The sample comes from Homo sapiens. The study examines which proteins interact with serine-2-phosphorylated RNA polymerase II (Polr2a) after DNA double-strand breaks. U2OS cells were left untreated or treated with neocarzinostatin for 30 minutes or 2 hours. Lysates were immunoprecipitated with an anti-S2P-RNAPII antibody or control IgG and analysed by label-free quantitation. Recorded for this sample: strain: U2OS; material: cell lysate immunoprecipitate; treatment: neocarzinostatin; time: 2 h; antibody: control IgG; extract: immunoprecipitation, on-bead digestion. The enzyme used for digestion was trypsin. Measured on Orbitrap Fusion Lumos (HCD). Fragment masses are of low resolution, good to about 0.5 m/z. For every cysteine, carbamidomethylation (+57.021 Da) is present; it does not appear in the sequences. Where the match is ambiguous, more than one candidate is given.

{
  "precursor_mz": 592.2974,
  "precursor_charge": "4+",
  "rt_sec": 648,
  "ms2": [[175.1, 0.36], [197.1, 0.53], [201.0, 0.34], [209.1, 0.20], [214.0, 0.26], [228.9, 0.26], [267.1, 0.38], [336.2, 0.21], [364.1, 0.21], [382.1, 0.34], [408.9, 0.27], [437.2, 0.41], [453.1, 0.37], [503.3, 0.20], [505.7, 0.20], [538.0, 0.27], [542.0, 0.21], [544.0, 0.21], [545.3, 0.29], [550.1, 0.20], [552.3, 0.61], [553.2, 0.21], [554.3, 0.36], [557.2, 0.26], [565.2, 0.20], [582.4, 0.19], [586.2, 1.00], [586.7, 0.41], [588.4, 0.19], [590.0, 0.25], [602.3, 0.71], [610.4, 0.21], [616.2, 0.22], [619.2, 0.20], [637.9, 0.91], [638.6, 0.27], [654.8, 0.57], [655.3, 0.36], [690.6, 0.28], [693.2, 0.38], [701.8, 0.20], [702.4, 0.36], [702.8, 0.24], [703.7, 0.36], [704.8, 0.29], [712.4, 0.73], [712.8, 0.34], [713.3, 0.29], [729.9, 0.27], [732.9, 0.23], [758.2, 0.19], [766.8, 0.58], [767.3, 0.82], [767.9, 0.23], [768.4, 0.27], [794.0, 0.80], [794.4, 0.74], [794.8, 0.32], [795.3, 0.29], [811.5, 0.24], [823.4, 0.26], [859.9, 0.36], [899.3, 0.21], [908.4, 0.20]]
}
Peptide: VAHEDPMYDIIRDNKRHEK (0.99)
Mods: none
Formula: C101H160N32O32S
Calculated monoisotopic mass: 2365.1597 Da
Intensity explained: 25%
Taxon: Homo sapiens
Measured neutral mass: 2365.160 Da
Order not shown by the fragments: V1-A2, H3-E4, R12-D13, N14-K19
Identified fragments: y6 811.5, y8^2 542.0, y10^2 654.8, y11^2 712.4, y12^2 794.0, y13^2 859.9, y17^3 732.9, b4 437.2, b5 552.3, b10^2 586.2, y7-H2O or y14^2 908.4, b5 isotope 553.2